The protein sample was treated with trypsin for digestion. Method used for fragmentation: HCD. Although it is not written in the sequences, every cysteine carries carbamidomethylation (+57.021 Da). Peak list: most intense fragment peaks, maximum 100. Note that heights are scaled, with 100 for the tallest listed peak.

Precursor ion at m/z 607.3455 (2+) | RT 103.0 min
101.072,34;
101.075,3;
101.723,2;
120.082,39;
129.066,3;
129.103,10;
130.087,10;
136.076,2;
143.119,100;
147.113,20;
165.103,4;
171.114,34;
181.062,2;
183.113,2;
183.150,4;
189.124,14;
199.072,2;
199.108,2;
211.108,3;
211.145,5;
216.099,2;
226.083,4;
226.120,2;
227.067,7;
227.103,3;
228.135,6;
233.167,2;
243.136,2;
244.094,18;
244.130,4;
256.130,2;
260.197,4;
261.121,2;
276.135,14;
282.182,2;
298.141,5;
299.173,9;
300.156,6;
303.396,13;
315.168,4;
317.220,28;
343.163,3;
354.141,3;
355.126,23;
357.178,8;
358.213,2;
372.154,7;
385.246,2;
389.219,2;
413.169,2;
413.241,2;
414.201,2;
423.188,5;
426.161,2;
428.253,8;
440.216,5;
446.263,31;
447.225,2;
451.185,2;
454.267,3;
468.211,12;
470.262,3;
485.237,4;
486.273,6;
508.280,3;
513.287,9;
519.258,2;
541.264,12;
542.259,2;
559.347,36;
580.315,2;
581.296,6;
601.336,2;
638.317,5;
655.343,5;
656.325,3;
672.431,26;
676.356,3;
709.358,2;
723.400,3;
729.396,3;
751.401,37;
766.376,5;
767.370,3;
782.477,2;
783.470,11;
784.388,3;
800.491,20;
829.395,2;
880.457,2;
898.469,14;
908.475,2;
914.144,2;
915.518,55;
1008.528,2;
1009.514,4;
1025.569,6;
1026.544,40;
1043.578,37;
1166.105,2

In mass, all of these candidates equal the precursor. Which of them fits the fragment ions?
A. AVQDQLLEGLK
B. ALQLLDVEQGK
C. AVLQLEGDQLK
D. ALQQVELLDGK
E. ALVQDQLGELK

AVQDQLLEGLK, candidate A. Matches among the b and y ions: 14 for A, 1 for B, 4 for C, 1 for D and 5 for E.

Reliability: high
Interpreted peaks:
147.113  y1
260.197  y2
317.220  y3
446.263  y4
559.347  y5
672.431  y6
800.491  y7
915.518  y8
1043.578  y9
171.114  b2
299.173  b3
414.201  b4
542.259  b5
655.343  b6
129.103  y1-18
130.087  y1-17
428.253  y4-18
782.477  y7-18
783.470  y7-17
1025.569  y9-18
1026.544  y9-17
513.287  y9-18^2+
638.317  b6-17
751.401  b7-17
143.119  a2
216.099  QD-28 internal
228.135  VQ internal
243.136  LE internal
244.094  QD internal
300.156  LEG internal
343.163  VQD internal
357.178  DQL internal
372.154  QDQ internal
413.241  LLEG internal
470.262  DQLL internal
485.237  QDQL internal
101.072  Imm-Q